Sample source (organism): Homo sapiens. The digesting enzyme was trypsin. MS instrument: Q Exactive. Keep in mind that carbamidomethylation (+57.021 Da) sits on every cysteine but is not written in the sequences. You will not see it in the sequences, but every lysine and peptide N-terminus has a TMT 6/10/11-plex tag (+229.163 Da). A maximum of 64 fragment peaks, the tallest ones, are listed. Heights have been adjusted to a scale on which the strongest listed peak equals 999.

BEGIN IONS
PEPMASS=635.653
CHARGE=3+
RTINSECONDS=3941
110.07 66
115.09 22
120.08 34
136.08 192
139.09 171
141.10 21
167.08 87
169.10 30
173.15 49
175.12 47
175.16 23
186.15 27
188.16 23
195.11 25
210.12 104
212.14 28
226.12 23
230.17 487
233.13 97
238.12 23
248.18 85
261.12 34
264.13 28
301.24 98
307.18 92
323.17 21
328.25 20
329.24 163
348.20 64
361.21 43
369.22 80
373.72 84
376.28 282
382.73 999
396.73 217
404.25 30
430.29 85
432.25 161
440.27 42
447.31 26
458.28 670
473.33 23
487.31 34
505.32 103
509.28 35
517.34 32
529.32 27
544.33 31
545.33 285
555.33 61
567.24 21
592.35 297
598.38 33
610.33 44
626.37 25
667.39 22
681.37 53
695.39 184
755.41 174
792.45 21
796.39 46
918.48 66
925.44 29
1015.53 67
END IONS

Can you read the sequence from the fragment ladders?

Taking the precursor at m/z 635.653 with its charge of 3+, we get a neutral mass of 1903.937 Da.

y series from the C-terminal end, starting value H2O + H+ (19.018):
y1 376.28: +357.26 = K(+229.16)
y2 505.32: +129.04 = E
y3 592.35: +87.03 = S
y4 755.41: +163.06 = Y
y5 918.48: +163.07 = Y
y6 1015.53: +97.05 = P
Last y -> MH+ (whole peptide): 889.41 = a gap, not read here

b-ion ladder, read starting at the N-terminus, from a single proton (1.007):
b1 329.24: +328.23 = V with the terminal +229.16
b2 458.28: +129.04 = E
b3 555.33: +97.05 = P
b4 626.37: +71.04 = A

Between the cleavages of b 626.37 and y 1015.53, by the precursor mass: 264.05 = a gap, not read here

From these steps alone: VEPA<gap 264.05>PYYSEK.

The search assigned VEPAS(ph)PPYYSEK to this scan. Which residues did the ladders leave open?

264.05 = S(ph)P (calculated 264.051)
Peptide mass: 1903.937 Da (calculated).

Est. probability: 99%
Fragment ions: {"458.28": "b2", "230.17": "whole tag", "592.35": "y3", "376.28": "y1", "136.08": "imm Y", "695.39": "b5-H3PO4", "755.41": "y4", "329.24": "b1", "505.32": "y2", "301.24": "a1", "430.29": "a2", "1015.53": "y6", "918.48": "y5", "555.33": "b3", "440.27": "b2-H2O", "487.31": "y2-H2O", "598.38": "a4", "626.37": "b4", "792.45": "b6-H3PO4"}